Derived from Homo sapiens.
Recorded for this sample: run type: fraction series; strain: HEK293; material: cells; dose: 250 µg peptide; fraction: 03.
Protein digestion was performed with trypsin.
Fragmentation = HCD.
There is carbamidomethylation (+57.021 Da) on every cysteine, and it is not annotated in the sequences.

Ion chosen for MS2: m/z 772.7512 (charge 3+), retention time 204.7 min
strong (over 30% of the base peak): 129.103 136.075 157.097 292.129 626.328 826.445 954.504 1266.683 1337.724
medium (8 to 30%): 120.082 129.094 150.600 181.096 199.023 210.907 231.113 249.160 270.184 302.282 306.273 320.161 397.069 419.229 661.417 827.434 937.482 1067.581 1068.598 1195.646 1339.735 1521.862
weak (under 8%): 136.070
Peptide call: (+43.01)-IYQTFVALAAQLQSIHENVK
Confidence: very high, 99%
Precursor error: +1.9 ppm
Protein's organism: Homo sapiens
Measured neutral mass: 2315.232 Da
Order taken from the database: Q3-L8, S14-I15, H16-K20
Fragment ions: 626.328 (y5), 826.445 (y7), 954.504 (y8), 1067.581 (y9), 1195.646 (y10), 1266.683 (y11), 1337.724 (y12), 157.097 (b1), 320.161 (b2), 937.482 (y8-NH3), 129.103 (a1), 292.129 (internal-YQ), 419.229 (internal-TFVA), 120.082 (Imm-F), 136.075 (Imm-Y)